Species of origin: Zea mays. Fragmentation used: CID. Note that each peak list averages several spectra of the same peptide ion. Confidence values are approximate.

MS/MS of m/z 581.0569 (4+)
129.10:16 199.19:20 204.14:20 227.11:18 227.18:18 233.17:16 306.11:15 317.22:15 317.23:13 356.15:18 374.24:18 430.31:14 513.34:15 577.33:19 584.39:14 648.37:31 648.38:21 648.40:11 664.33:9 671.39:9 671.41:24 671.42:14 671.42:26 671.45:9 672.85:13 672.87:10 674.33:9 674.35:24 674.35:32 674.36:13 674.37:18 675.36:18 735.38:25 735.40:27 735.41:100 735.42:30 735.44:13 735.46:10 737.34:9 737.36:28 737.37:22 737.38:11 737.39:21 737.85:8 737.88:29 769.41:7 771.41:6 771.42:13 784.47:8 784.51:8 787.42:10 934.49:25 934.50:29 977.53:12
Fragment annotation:
204.14 → y2 +GK
317.22 → y3 +L
430.31 → y4 +I
577.33 → y5 +M[+15.9949]
648.37 → y6 +A
735.41 → y7 +S
977.53 → y9 +EI
672.85 → b12^2
737.36 → b13^2 +E
129.10 → y1-H2O
513.34 → y5-CH4SO
584.39 → y6-CH4SO
671.41 → y7-CH4SO
664.33 → b12-NH3^2
306.11 → internal-SAM[+15.9949]
356.15 → internal-PEE
What it could be:
* IKDGENKVFSPEEISAM[+15.9949]ILGK (prob. 90%)
Mods: oxidation on M17
Calculated monoisotopic mass: 2320.1984 Da
Matched intensity: 37%
Bond coverage: 8 of 20
Residues the ladder does not order: I1-E12, G20-K21